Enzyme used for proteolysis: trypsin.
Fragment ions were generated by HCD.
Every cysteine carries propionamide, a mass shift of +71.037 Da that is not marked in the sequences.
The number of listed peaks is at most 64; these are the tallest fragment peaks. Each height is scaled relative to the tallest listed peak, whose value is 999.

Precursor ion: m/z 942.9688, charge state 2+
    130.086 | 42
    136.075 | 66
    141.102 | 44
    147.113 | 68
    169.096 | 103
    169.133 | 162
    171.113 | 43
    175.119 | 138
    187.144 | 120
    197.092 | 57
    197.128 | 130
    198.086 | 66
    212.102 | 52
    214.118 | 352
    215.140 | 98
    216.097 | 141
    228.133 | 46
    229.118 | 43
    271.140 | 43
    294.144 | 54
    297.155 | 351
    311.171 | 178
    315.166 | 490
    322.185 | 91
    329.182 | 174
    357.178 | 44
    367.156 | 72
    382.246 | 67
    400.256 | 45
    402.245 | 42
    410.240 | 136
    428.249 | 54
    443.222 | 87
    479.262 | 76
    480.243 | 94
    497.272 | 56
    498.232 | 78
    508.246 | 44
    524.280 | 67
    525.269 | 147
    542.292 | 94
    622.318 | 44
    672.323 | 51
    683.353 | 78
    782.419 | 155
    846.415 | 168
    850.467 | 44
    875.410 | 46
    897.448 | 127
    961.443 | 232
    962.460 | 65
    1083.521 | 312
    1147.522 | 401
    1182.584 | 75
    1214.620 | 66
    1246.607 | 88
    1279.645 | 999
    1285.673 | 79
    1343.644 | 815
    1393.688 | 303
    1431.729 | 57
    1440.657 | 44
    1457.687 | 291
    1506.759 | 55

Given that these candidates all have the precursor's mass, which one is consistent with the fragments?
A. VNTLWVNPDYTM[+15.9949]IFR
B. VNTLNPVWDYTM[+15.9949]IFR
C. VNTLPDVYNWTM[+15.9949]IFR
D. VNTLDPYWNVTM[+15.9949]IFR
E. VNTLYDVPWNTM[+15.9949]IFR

It is B, VNTLNPVWDYTM[+15.9949]IFR.

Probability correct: 0.99
Peak annotations:
136.075 immonium Y
169.133 int. PV-CO
175.119 y1+
187.144 int. TL-CO
197.092 b2-NH3+
197.128 int. PV
198.086 int. NT-H2O
212.102 int. NP
214.118 b2+
215.140 int. TL
216.097 int. NT
228.133 int. LN
297.155 b3-H2O+
311.171 int. NPV
315.166 b3+
322.185 y2+
329.182 int. NTL
400.256 a4+
410.240 b4-H2O+
428.249 b4+
443.222 int. NTLN
498.232 int. PVWD
524.280 b5-H2O+
525.269 b5-NH3+
542.292 b5+
622.318 b6-NH3+
672.323 y10++
683.353 y5+
782.419 y6-CH4SO+
846.415 y6+
897.448 y7-CH4SO+
961.443 y7+
1083.521 y8-CH4SO+
1147.522 y8+
1182.584 y9-CH4SO+
1279.645 y10-CH4SO+
1343.644 y10+
1393.688 y11-CH4SO+
1440.657 y11-NH3+
1457.687 y11+